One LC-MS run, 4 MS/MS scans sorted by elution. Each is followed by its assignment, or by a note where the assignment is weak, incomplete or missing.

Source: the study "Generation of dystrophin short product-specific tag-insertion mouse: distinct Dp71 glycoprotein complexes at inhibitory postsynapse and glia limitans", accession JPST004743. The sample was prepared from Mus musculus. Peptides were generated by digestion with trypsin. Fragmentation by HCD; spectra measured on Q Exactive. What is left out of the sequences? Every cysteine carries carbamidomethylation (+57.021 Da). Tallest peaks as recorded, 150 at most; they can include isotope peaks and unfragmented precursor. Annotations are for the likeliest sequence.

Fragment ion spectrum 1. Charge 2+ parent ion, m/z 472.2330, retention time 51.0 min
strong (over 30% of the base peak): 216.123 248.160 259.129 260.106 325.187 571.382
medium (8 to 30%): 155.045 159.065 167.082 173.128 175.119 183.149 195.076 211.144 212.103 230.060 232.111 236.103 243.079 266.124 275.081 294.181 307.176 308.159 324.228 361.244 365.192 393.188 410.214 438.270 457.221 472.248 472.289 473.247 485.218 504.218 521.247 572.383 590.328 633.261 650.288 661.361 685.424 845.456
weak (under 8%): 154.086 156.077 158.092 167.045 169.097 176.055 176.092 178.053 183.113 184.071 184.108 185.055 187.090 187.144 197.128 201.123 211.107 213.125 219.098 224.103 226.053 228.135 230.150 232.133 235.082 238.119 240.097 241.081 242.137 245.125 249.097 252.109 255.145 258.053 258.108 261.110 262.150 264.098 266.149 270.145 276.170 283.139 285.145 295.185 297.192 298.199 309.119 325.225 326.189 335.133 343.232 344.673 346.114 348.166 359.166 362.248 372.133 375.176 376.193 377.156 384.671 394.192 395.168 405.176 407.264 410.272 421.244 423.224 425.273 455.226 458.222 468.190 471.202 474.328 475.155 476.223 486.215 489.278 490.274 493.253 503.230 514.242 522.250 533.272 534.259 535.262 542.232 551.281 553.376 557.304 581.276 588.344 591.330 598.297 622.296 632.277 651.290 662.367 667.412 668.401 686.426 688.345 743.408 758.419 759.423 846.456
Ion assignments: 294.181 -> y2 +FK, 423.224 -> y3 +E, 551.281 -> y4 +Q, 688.345 -> y5 +H, 344.673 -> y5++, 393.188 -> b3 +(fo)-LNH, 521.247 -> b4 +Q, 650.288 -> b5 +E, 276.170 -> y2-H2O, 533.272 -> y4-H2O, 534.259 -> y4-NH3, 238.119 -> b2-H2O, 375.176 -> b3-H2O, 503.230 -> b4-H2O, 504.218 -> b4-NH3, 632.277 -> b5-H2O, 633.261 -> b5-NH3, 228.135 -> a2, 365.192 -> a3, 493.253 -> a4, 622.296 -> a5, 295.185 -> y2 M+1, 394.192 -> b3 M+1, 522.250 -> b4 M+1, 535.262 -> y4-NH3 M+1, 651.290 -> b5 M+1
Proposed sequence: (fo)-LNHQEFK
Confidence in the match: speculative

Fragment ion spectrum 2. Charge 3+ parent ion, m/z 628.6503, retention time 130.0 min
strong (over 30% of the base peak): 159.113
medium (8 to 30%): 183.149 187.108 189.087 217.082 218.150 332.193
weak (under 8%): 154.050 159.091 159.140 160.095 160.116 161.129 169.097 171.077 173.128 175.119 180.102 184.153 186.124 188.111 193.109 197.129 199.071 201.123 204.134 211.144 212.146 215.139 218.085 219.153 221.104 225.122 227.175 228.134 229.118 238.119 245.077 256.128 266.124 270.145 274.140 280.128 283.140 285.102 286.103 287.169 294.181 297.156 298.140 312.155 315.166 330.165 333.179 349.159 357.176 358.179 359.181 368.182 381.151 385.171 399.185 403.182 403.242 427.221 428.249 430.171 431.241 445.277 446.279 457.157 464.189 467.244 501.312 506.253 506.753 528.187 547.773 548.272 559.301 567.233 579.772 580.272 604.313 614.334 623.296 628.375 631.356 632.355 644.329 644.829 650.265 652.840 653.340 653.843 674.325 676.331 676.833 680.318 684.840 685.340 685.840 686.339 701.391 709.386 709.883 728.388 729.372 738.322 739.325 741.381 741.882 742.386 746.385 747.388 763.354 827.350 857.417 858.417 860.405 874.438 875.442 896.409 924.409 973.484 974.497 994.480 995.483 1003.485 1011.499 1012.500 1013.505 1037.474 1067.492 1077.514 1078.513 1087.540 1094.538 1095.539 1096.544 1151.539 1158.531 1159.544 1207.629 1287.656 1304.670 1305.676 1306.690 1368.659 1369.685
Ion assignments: none made
Proposed sequence: unidentified

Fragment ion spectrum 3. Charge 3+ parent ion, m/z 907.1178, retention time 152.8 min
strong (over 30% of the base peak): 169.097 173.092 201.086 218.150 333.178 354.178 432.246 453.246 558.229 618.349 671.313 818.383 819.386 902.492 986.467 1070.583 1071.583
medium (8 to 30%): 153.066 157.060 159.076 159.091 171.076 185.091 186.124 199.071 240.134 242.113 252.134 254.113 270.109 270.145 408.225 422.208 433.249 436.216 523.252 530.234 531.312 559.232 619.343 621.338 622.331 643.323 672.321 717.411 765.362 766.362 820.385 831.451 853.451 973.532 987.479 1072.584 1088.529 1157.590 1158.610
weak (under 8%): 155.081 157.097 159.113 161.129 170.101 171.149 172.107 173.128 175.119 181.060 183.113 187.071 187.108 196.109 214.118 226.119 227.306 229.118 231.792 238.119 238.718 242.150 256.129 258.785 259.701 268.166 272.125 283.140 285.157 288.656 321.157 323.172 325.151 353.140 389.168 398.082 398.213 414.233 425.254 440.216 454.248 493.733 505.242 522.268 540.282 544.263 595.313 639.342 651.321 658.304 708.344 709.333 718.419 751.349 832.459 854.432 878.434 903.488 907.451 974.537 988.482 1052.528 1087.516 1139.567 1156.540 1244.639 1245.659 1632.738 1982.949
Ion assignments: none made
Proposed sequence: unassigned

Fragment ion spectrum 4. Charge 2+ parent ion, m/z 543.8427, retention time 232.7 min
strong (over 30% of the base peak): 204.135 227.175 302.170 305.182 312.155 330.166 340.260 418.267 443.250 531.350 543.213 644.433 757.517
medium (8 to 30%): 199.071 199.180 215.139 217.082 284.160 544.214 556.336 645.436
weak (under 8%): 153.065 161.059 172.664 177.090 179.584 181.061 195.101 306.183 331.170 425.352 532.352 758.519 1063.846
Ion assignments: 204.135 -> y2 +GK, 305.182 -> y3 +T, 418.267 -> y4 +L, 531.350 -> y5 +L, 644.433 -> y6 +L, 757.517 -> y7 +L, 217.082 -> b2 +(fo)-ST, 330.166 -> b3 +L, 443.250 -> b4 +L, 556.336 -> b5 +L, 199.071 -> b2-H2O, 312.155 -> b3-H2O, 302.170 -> a3, 199.180 -> int LL-CO, 215.139 -> int TL, 227.175 -> int LL, 340.260 -> int LLL, 306.183 -> y3 M+1, 331.170 -> b3 M+1, 532.352 -> y5 M+1, 645.436 -> y6 M+1, 758.519 -> y7 M+1
Proposed sequence: (fo)-STLLLLLTGK
Confidence in the match: fair
Competing matches: S(fo)TLLLLLTGK [speculative]
These differ only in where the modification sits.